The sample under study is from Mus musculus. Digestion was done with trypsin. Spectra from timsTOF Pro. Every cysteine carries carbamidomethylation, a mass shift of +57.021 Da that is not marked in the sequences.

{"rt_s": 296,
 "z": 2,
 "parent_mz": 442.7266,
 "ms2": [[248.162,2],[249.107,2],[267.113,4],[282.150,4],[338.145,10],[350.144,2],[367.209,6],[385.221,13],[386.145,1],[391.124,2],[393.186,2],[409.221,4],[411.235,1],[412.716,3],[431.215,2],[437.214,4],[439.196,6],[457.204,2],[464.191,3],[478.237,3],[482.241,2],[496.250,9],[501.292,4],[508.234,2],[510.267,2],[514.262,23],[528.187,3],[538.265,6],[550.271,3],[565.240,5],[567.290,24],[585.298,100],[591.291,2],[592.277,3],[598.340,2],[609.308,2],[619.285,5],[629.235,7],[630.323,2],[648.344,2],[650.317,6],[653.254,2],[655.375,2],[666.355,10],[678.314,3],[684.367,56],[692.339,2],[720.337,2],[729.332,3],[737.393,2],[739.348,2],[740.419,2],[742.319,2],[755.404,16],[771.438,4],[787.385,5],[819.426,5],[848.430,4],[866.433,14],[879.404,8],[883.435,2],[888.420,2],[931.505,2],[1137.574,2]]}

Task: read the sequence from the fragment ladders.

At charge 2+, a precursor m/z of 442.7266 gives a neutral mass of 883.439 Da.

Starting from water plus a proton (19.018), the y series reads from the C-terminus:
y2 248.162: +229.144 = possibly K + T (order not shown)
y3 385.221: +137.059 = H
y4 514.262: +129.041 = E
y5 585.298: +71.036 = A
y6 684.367: +99.069 = V
y7 755.404: +71.037 = A
Difference between MH+ and the last y ion: 129.04 = E

Together the steps give EAVAEH[229.144], with each open stretch written as its mass.

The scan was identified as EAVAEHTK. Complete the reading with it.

229.144 Da is TK, whose residues add up to 229.143.
The whole peptide comes to 883.440 Da, against 883.439 measured.

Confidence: 99%
Fragment matches:
248.162: y2
385.221: y3
514.262: y4
585.298: y5
684.367: y6
755.404: y7
367.209: y3-18
496.250: y4-18
567.290: y5-18
666.355: y6-18
737.393: y7-18
619.285: b6-18
720.337: b7-18
338.145: internal-AEH
437.214: internal-VAEH
439.196: internal-AEHT